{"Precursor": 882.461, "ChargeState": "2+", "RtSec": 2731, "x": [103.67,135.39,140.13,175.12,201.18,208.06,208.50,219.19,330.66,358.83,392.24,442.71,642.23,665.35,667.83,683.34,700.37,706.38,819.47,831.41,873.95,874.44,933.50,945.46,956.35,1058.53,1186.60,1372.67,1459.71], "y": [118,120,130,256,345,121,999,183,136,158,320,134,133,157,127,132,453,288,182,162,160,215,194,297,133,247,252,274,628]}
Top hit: (+304.21)-SWQLNMPAGTAGAR, 99%
Modifications: an iTRAQ 8-plex tag on the N-terminus
Molecular formula: C69[13C]7H122N23[15N]O22S
Share of listed intensity explained: 46%
Cleavages seen: 7 of 13
Observed mass: 1762.907 Da
Residues the ladder does not order: P7-A13
Identified fragments: [(175.12, "y1"), (392.24, "b1"), (683.34, "y8-NH3"), (700.37, "y8"), (706.38, "b3"), (819.47, "b4"), (831.41, "y9"), (873.95, "prec-NH3++"), (933.50, "b5"), (945.46, "y10"), (1058.53, "y11"), (1186.60, "y12"), (1372.67, "y13")]

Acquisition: The biological material was derived from Triticum aestivum. Experimental condition: strain: near-isogenic line pair qDSI.4B.1-8; material: flag leaf; time: 7 days after anthesis; fraction: 8. Digest: trypsin. These spectra were measured on Q Exactive HF.